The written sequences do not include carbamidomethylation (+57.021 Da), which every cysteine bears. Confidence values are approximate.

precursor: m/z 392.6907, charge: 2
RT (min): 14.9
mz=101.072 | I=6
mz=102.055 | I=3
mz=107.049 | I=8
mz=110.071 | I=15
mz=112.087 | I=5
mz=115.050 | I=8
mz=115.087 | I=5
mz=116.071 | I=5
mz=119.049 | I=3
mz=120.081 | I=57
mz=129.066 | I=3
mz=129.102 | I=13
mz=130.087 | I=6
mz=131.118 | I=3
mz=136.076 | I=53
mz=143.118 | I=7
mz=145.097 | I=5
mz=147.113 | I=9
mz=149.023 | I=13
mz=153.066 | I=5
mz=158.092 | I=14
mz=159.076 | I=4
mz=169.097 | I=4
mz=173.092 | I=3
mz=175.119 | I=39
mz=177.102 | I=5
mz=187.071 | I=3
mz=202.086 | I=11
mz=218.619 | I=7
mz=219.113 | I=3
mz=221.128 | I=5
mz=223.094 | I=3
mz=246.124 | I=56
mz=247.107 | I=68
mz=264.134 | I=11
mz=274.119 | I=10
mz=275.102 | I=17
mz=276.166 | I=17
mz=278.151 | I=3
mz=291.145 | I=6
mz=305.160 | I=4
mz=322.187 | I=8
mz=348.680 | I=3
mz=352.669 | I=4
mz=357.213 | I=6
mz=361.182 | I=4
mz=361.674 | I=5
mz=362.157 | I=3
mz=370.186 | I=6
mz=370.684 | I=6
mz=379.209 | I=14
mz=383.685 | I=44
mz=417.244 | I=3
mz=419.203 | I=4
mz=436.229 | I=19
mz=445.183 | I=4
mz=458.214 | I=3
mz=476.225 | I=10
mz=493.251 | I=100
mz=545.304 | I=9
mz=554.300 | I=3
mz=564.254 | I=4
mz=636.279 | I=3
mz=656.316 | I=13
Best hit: QYGGGFR (confident, 99%)
Calculated monoisotopic mass: 783.3664 Da | Error: +0.6 ppm | Intensity explained: 56% | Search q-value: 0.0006 | Observed mass: 783.367 Da | Order taken from the database: none
Fragment annotation: 101.072 = a1 | 112.087 = imm. R-NH3 | 115.050 = internal GG | 120.081 = imm. F | 136.076 = imm. Y | 158.092 = y1-NH3 | 175.119 = y1 | 218.619 = y4^2+ | 264.134 = a2 | 274.119 = b2-H2O | 275.102 = b2-NH3 | 305.160 = y2-NH3 | 322.187 = y2 | 379.209 = y3 | 383.685 = precursor-H2O^2+ | 419.203 = y4-NH3 | 436.229 = y4 | 445.183 = b5-H2O | 476.225 = y5-NH3 | 493.251 = y5 | 656.316 = y6

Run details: Species: Salmo salar. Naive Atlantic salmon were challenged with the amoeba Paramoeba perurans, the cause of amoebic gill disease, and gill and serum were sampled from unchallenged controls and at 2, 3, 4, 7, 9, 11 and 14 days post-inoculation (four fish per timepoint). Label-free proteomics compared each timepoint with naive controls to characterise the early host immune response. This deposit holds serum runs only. Recorded for this sample: material: blood serum. The protease used was trypsin. Note that the data were acquired on Q Exactive with HCD fragmentation.